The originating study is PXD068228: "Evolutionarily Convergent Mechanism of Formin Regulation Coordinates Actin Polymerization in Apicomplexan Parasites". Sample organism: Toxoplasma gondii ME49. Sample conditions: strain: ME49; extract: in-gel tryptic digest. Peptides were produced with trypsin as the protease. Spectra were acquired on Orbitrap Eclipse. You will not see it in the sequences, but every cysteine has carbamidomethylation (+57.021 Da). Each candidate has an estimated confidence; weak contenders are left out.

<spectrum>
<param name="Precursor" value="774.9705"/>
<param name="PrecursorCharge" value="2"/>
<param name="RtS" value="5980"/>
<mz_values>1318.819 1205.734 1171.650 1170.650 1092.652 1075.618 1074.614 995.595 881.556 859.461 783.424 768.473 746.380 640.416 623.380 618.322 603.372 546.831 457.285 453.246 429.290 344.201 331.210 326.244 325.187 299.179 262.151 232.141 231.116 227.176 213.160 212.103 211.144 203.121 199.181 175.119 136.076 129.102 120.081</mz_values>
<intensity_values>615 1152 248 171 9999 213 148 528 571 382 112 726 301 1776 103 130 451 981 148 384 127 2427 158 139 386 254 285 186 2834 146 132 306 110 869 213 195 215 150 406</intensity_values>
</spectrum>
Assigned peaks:
ion	m/z
y1 +R	175.12
y2 +G	232.14
y3 +V	331.21
y6 +PLV	640.42
y7 +Q	768.47
y8 +L	881.56
y9 +N	995.60
y10 +P	1092.65
y10 2+	546.83
y11 +L	1205.73
y11 2+	603.37
y12 +I	1318.82
b2 +MV	231.12
b3 +I	344.20
b4 +L	457.29
y10-NH3	1075.62
a2	203.12
a4	429.29
IL-CO internal	199.18
LP internal	211.14
PN internal	212.10
VI internal	213.16
IL internal	227.18
LPN internal	325.19
VIL internal	326.24
PNLQ internal	453.25
Best match: MVILPNLQPLVVGR - secure, 99%
Modified residues: none; Calculated mass: 1547.9222 Da; Precursor error: +2.8 ppm; Matched intensity: 90%; Cleavages seen: 10 of 13; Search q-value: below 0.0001; Protein: Uncharacterized protein (TGME49_297900, S8GK08); Organism: Toxoplasma gondii; Order not shown by the fragments: M1-V2, P9-V11